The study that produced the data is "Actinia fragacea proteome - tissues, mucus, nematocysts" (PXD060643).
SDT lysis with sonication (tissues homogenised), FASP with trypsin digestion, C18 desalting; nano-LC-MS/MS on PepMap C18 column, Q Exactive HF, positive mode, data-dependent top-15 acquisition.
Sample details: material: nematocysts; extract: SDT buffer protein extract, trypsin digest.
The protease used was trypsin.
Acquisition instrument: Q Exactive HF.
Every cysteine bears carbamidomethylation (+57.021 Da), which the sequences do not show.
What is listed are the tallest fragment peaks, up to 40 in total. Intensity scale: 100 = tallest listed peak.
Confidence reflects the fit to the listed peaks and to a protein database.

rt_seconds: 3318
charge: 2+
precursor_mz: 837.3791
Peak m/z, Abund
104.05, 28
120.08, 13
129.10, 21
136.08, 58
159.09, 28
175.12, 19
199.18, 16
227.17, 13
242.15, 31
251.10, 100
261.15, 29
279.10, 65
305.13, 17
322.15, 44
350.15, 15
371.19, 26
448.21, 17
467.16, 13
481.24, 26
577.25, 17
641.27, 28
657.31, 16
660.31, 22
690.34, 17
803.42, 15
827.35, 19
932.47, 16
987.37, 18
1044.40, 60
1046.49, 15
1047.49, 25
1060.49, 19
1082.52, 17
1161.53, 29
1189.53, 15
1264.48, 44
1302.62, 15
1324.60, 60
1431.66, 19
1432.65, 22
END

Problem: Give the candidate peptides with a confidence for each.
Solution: WYYNDELIESGER, 0.99

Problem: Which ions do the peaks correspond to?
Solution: 175.12 = y(1), 448.21 = y(4), 577.25 = y(5), 690.34 = y(6), 803.42 = y(7), 932.47 = y(8), 1047.49 = y(9), 1161.53 = y(10), 1324.60 = y(11), 350.15 = b(2), 322.15 = a(2), 136.08 = imm(Y), 159.09 = imm(W)
Probably mixed in: DYMGYGCWCGYGGK, 2+, precursor 837.31. Ions: 261.15 = y(3), 279.10 = b(2), 467.16 = b(4), 481.24 = y(5), 641.27 = y(6), 827.35 = y(7), 987.37 = y(8), 1044.40 = y(9), 1264.48 = y(11)